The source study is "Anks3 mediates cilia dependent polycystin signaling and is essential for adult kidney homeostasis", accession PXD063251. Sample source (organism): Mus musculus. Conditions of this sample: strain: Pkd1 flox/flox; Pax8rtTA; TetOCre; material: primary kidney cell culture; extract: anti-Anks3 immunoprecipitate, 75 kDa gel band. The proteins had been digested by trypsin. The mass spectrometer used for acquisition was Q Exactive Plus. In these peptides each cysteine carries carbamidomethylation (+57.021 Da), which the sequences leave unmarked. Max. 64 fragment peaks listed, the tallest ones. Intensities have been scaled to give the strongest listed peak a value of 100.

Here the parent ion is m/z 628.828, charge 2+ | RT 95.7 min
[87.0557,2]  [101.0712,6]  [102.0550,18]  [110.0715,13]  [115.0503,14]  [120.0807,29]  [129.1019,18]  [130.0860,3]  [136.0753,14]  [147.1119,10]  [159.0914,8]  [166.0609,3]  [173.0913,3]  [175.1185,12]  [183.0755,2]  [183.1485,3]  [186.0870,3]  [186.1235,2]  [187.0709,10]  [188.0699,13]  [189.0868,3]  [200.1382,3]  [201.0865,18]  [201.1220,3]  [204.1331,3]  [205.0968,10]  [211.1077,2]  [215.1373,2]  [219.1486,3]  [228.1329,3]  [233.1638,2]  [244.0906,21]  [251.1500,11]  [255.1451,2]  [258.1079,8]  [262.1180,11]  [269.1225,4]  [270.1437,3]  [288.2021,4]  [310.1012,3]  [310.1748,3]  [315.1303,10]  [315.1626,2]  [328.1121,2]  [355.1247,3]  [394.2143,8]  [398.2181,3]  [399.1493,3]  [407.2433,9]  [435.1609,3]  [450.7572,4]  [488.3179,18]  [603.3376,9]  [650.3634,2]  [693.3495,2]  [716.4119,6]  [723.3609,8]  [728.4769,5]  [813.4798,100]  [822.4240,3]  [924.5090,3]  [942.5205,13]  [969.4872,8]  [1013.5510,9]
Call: GGEAEPLDLSLR
P(correct): 99%
Modifications: none; Elemental formula: C53H89N15O20; Monoisotopic mass: 1255.6408 Da; Explained intensity: 53%; Cleavages seen: 8 of 11; Observed mass: 1255.641 Da
Peak annotations: a2 = 87.0557, Imm-E = 102.0550, b2 = 115.0503, EA-CO internal = 173.0913, y1 = 175.1185, EA-H2O internal = 183.0755, GE internal = 187.0709, EA internal = 201.0865, LS internal = 201.1220, b3 = 244.0906, GEA internal = 258.1079, y2 = 288.2021, b4 = 315.1303, y7²⁺ = 407.2433, y4 = 488.3179, y5 = 603.3376, y7 = 813.4798, y8-H2O = 924.5090, y8 = 942.5205, y9 = 1013.5510